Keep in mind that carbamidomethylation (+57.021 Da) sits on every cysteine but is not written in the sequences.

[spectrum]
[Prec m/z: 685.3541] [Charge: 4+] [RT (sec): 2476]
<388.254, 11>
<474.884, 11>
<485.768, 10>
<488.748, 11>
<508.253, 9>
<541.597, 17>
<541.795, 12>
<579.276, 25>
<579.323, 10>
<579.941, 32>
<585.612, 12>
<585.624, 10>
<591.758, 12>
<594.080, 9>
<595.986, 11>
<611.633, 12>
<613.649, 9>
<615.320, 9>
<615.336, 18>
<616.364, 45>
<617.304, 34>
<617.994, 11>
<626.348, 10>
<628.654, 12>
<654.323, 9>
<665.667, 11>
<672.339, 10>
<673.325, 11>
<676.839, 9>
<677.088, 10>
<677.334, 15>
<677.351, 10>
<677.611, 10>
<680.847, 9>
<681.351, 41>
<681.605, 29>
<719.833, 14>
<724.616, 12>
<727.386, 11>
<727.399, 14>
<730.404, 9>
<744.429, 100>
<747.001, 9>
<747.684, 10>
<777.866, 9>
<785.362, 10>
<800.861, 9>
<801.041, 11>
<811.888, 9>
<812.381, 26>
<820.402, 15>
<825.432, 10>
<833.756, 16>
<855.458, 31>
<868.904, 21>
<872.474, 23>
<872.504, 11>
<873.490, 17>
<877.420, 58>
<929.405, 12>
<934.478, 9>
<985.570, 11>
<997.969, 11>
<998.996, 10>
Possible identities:
* QITAEREQM[Oxidation]HSQLANLQQDLLQK [90%]
Modified residues: oxidation on M9
Calculated monoisotopic mass: 2737.3817 Da
Precursor error: +2.0 ppm
Intensity explained: 37%
Cleavages seen: 6 of 22
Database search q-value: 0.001
Protein: Chromosome partition protein Smc (NEF87_002809, A0ABY6HSN6)
Protein positions: 67-89
Neutral mass: 2737.387 Da
Matched peaks:
ion	m/z
y_3 +LQK	388.254
y_5 +DL	616.364
y_6 +Q	744.429
y_7 +Q	872.474
y_8 +L	985.570
b_14 2+	820.402
b_15 2+ +N	877.420
b_17 3+ +LQ	665.667
y_6-NH3	727.399
y_7-NH3	855.458
y_9-NH3 2+	541.795
b_12-NH3 2+	719.833
b_14-NH3 2+	811.888
b_15-NH3 2+	868.904
parent-H2O 4+	680.847

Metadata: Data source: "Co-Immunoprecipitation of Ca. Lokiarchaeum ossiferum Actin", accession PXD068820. Taxonomy: Candidatus Lokiarchaeum ossiferum. The study asks which proteins interact with the archaeal actin homologue (Lokiactin) in the Asgard archaeon Candidatus Lokiarchaeum ossiferum, as part of work on actin-dependent protrusion dynamics and crawling motility. Formaldehyde-crosslinked enrichment cultures were lysed, and Lokiactin complexes were immunoprecipitated with an anti-Lokiactin antibody, with IgG beads as the negative control, in replicate pull-downs. The proteins underwent trypsin digestion. What were the spectra measured on? timsTOF HT.